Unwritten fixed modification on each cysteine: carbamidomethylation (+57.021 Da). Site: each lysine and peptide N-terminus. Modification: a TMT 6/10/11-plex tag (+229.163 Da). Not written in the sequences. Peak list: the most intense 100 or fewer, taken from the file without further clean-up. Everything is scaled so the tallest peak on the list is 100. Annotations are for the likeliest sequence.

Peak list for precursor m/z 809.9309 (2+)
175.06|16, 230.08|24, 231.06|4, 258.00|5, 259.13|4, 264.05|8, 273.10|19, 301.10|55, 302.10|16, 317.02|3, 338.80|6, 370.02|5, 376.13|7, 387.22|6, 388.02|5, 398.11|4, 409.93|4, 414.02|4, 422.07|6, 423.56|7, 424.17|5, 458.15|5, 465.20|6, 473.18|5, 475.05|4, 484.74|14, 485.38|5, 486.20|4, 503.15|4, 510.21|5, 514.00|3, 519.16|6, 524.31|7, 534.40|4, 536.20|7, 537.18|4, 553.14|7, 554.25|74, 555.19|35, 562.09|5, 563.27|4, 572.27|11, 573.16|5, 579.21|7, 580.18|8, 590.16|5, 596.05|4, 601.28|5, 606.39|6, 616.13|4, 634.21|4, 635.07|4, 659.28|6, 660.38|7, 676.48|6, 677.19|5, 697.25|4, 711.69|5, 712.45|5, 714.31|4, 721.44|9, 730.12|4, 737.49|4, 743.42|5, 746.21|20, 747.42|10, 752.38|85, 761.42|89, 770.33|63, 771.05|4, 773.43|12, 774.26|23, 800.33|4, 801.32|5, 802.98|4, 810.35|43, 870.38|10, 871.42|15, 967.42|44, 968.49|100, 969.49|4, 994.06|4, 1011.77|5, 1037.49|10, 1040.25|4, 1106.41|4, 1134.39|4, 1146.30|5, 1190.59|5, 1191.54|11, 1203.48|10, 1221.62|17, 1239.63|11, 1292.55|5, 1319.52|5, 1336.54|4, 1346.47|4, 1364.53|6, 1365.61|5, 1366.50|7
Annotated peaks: 175.06 y1; 579.21 y5; 676.48 y6; 773.43 y7; 870.38 y8; 967.42 y9; 484.74 y9++; 1134.39 y10; 1221.62 y11; 301.10 b1; 398.11 b2; 485.38 b3; 465.20 y4-NH3; 659.28 y6-NH3; 1203.48 y11-H2O; 554.25 b4-H3PO4; 634.21 b4-H2O; 273.10 a1; 721.44 a5; 761.42 parent-H3PO4++; 555.19 b4-H3PO4 iso1
Hits: {"APSS[Phospho]PPPPPPPLR": 0.98}
Formula: C69[13C]4H117N17[15N]O21P | Theoretical neutral mass: 1617.8483 Da | Error: -0.6 ppm | Explained intensity: 37% | Protein match: Protein Shroom2 (SHROOM2, Q13796) | Location: 310-322 | Species: Homo sapiens | Stretches of unproven order: P9-L12

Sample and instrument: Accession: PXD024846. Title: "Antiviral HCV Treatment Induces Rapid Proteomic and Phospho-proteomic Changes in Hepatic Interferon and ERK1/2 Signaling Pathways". Origin (species): Homo sapiens. MS instrument: Orbitrap Fusion. Fragment tolerance: 0.5 m/z.